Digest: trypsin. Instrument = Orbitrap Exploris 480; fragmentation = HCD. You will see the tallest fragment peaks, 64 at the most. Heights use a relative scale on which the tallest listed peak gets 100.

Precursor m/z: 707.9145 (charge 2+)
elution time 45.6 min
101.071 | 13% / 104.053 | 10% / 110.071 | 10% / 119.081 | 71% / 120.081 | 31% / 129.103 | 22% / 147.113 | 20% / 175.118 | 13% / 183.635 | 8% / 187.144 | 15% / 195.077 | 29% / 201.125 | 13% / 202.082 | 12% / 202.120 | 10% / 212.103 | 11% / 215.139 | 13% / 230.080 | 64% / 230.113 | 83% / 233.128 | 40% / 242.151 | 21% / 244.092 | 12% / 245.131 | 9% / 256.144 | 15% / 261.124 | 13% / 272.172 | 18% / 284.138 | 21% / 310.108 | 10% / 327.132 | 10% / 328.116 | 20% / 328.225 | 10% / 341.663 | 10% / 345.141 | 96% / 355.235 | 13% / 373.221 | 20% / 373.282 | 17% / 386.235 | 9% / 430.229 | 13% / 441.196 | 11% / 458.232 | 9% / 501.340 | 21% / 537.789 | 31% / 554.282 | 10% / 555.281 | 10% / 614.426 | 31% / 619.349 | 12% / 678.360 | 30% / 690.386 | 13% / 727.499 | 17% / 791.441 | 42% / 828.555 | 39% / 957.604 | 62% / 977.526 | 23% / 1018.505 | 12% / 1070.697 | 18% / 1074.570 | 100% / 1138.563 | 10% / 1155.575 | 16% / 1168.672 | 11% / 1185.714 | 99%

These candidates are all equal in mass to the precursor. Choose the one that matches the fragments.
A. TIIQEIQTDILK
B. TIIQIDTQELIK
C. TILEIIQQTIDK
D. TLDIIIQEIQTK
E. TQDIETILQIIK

TQDIETILQIIK, labeled E.

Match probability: 99%
Fragment ions:
101.07: imm. Q
129.10: y1-H2O
147.11: y1
187.14: int(TI-CO)
202.12: a2
212.10: b2-H2O
215.14: int(TI)
230.11: b2
242.15: int(LQ)
244.09: int(QD)
327.13: b3-H2O
328.12: b3-NH3
328.23: int(TIL)
345.14: b3
355.24: int(ILQ)
373.28: y3
430.23: a4
441.20: b4-NH3
458.23: b4
501.34: y4
614.43: y5
727.50: y6
828.56: y7
957.60: y8
1070.70: y9
1168.67: y10-NH3
1185.71: y10